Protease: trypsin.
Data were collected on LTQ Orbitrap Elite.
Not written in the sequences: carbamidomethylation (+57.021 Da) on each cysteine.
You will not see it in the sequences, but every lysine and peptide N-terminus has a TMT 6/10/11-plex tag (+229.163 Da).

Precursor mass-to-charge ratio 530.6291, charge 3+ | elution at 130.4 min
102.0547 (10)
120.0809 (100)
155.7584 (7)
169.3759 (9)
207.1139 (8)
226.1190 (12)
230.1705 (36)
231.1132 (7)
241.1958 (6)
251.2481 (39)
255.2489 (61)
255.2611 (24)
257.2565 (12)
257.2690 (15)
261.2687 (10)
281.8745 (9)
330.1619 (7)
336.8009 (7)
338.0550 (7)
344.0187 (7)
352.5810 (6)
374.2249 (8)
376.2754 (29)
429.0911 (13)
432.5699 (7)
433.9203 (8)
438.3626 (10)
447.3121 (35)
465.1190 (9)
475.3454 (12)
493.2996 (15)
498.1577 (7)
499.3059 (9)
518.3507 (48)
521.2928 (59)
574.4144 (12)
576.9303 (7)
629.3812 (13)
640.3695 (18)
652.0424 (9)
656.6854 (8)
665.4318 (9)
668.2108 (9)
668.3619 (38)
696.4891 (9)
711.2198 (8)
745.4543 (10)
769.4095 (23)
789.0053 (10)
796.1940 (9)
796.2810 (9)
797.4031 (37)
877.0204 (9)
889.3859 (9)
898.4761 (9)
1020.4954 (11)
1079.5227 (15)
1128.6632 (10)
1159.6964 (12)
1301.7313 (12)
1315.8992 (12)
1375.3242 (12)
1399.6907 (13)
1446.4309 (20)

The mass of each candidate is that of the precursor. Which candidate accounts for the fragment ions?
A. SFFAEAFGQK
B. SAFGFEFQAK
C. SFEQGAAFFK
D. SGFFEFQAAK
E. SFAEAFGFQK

Option D. b and y ions matched in the spectrum: 1 for A, 2 for B, 1 for C, 7 for D and 1 for E.

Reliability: 0.99
Ion assignments: 102.0547 = imm E, 120.0809 = imm F, 230.1705 = intact tag, 374.2249 = b2, 376.2754 = y1, 447.3121 = y2, 493.2996 = a3, 518.3507 = y3, 521.2928 = b3, 629.3812 = y4-NH3, 640.3695 = a4, 668.3619 = b4, 769.4095 = a5, 797.4031 = b5